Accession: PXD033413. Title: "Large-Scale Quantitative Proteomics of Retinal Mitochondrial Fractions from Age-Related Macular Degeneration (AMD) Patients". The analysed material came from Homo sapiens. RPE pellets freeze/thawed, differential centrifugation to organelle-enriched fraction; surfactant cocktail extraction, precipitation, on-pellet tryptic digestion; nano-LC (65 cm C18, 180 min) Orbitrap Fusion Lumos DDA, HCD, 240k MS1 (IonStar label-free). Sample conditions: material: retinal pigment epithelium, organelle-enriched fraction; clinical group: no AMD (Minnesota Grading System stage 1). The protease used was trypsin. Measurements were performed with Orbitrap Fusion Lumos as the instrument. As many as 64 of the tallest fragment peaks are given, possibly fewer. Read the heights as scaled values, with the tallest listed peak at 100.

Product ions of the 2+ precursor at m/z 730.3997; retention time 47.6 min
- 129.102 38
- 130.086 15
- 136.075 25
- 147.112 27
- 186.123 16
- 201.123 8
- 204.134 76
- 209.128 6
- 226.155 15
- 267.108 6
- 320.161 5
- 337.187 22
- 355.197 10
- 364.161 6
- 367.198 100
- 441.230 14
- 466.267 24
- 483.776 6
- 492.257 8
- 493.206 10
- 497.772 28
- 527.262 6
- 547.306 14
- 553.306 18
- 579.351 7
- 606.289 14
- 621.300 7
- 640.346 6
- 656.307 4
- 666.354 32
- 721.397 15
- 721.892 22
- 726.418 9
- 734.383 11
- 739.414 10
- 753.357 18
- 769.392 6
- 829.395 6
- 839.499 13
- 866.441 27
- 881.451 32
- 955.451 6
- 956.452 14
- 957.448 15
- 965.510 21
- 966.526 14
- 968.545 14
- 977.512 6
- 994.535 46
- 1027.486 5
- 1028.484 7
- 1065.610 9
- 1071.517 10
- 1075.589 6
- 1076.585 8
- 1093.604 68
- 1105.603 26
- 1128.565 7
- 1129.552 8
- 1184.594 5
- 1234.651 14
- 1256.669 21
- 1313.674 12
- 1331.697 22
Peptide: KPEHELFLVYGK [0.99]
Theoretical neutral mass: 1458.7871 Da; Precursor error: -1.5 ppm; Matched intensity: 82%; Observed mass: 1458.785 Da
Fragment ions:
  147.112 y1
  204.134 y2
  367.198 y3
  466.267 y4
  579.351 y5
  726.418 y6
  839.499 y7
  968.545 y8
  1105.603 y9
  553.306 y9^2
  1234.651 y10
  1331.697 y11
  666.354 y11^2
  226.155 b2
  355.197 b3
  492.257 b4
  621.300 b5
  734.383 b6
  881.451 b7
  441.230 b7^2
  994.535 b8
  497.772 b8^2
  1093.604 b9
  547.306 b9^2
  1256.669 b10
  129.102 y1-H2O
  130.086 y1-NH3
  186.123 y2-H2O
  209.128 b2-NH3
  337.187 b3-H2O
  977.512 b8-NH3
  1075.589 b9-H2O
  1076.585 b9-NH3
  1065.610 a9
  721.397 precursor-H2O^2
  721.892 precursor-NH3^2
  267.108 internal EH
  320.161 internal VYG
  364.161 internal PEH
  493.206 internal PEHE
  527.262 internal HELF
  606.289 internal PEHEL
  753.357 internal PEHELF
  136.075 Imm-Y